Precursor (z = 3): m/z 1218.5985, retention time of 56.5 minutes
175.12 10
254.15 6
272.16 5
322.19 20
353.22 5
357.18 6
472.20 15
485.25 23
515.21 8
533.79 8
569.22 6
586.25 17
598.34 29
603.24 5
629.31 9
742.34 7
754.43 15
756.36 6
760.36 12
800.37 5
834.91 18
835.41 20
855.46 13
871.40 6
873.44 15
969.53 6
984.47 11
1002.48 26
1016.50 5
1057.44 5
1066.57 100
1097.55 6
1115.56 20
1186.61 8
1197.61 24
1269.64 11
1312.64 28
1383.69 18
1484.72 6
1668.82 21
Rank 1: AVTVEEMLELATIAGLDNDPSTADMPNTGVLYFR (very high, 99%)
Molecular formula: C159H253N39O55S2
Explained intensity: 84%
Bonds covered: 17 of 33
Protein match: SusE outer membrane protein domain-containing protein (Celly_2431, F0RHI2)
Neutral mass: 3652.774 Da
Residues the ladder does not order: A1-T3, V4-E6, T12-D19, P20-S21, T22-A23, P26-T28, G29-V30
Fragment matches: 175.12 y1 | 322.19 y2 | 485.25 y3 | 598.34 y4 | 754.43 y6 | 1066.57 y9 | 533.79 y9++ | 1197.61 y10 | 1312.64 y11 | 1484.72 y13 | 1668.82 y15 | 834.91 y15++ | 272.16 b3 | 629.31 b6 | 760.36 b7 | 873.44 b8 | 1002.48 b9 | 1115.56 b10 | 1186.61 b11 | 254.15 b3-H2O | 353.22 b4-H2O | 742.34 b7-H2O | 984.47 b9-H2O | 1097.55 b10-H2O | 1269.64 b12-H2O | 357.18 internal-AGLD | 472.20 internal-PSTAD | 603.24 internal-PSTADM | 835.41 y15++ 13C

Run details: Species in the dataset: Cellulophaga lytica and Pseudosulfitobacter pseudonitzschiae. Protease used: trypsin. Fragmentation was carried out by HCD, with Orbitrap Exploris 480 as the instrument.